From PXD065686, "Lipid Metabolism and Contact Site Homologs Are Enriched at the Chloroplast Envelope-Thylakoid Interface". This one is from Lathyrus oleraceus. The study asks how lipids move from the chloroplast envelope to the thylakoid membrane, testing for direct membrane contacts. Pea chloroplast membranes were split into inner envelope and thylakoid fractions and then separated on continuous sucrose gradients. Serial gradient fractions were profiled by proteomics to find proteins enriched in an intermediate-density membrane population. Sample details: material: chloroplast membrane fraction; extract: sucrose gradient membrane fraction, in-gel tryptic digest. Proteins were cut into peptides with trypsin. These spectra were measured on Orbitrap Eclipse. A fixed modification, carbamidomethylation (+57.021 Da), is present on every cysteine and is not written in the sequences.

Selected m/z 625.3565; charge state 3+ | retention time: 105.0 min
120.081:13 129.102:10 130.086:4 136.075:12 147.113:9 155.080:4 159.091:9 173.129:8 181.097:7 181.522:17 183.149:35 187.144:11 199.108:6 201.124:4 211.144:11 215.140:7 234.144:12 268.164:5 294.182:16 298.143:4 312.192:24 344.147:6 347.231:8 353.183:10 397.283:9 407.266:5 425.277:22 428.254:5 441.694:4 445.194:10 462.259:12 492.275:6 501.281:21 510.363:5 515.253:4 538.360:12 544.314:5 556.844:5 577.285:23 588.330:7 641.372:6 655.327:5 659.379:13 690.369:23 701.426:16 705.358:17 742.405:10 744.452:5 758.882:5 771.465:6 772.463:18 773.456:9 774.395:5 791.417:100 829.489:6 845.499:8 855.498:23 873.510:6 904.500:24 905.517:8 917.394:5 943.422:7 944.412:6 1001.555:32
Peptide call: LPTIIYATPITLDDLSK [near certain, 99%]
Modifications: none; Mass error: +1.5 ppm; Share of listed intensity explained: 76%; Backbone bonds with an ion: 15 of 16; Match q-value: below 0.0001; Protein: ABC transporter G member 7 (KIW84_065945, A0A9D5A819); Residues: 449-465; Taxon: Pisum sativum; Order taken from the database: L1-P2
Assigned peaks: y1-H2O at 129.10, y1-NH3 at 130.09, imm Y at 136.08, y1 at 147.11, internal-LS-CO at 173.13, internal-PT-H2O at 181.10, a2 at 183.15, internal-TI-CO at 187.14, internal-PT at 199.11, internal-LS at 201.12, b2 at 211.14, internal-TI at 215.14, y2 at 234.14, b3-H2O at 294.18, b3 at 312.19, internal-LDD at 344.15, y3 at 347.23, a4 at 397.28, b4-H2O at 407.27, b4 at 425.28, internal-TLDD at 445.19, y4 at 462.26, y9-H2O 2+ at 492.28, y9 2+ at 501.28, a5 at 510.36, b5 at 538.36, y5 at 577.29, internal-PITLDD at 655.33, internal-PTIIYA at 659.38, y6 at 690.37, b6 at 701.43, b7 at 772.46, y7-NH3 at 774.40, y7 at 791.42, b8-H2O at 855.50, b8 at 873.51, y8 at 904.50, y9 at 1001.56